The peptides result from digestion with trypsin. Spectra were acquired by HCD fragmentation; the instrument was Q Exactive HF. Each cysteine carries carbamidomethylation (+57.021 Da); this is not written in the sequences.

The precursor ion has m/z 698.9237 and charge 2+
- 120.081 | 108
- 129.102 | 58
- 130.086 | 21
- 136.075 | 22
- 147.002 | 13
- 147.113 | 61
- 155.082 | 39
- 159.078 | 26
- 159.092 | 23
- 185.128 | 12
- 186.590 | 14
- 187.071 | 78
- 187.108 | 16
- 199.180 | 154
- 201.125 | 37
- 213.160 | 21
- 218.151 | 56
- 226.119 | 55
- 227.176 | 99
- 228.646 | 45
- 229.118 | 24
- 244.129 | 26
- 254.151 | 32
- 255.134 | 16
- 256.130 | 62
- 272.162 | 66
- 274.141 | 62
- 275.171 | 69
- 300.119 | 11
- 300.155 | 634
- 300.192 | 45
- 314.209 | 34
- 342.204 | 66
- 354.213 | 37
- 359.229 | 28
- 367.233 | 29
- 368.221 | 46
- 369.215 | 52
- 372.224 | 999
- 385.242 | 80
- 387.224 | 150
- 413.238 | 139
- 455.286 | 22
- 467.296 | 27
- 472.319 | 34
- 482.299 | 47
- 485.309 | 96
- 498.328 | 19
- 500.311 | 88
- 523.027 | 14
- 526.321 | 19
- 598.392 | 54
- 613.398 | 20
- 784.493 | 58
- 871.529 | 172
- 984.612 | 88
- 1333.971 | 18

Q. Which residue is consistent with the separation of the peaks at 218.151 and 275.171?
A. Spacing 57.020 -> glycine (G), residue mass 57.021.

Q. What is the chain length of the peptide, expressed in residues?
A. 14 residues.

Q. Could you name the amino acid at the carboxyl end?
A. K, lysine.

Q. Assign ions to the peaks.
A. y1-H2O at 129.102; y1-NH3 at 130.086; y1 at 147.113; internal-PG at 155.082; a2 at 159.078; b2 at 187.071; internal-SV at 187.108; internal-LL-CO at 199.180; y2-NH3 at 201.125; internal-VL at 213.160; y2 at 218.151; internal-PGA at 226.119; internal-LL at 227.176; internal-DL at 229.118; internal-SSV-H2O at 256.130; a3 at 272.162; internal-SSV at 274.141; y3 at 275.171; b3 at 300.155; internal-SVL at 300.192; internal-LIS at 314.209; internal-DLL at 342.204; y4-H2O at 354.213; y4 at 372.224; a4 at 385.242; internal-ISSV at 387.224; b4 at 413.238; internal-DLLI at 455.286; y5 at 485.309; a5 at 498.328; b5 at 526.321; y6 at 598.392; y8 at 784.493; y9 at 871.529; y10 at 984.612

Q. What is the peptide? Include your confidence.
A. {"ADLLISSVLIPGAK": "99%"}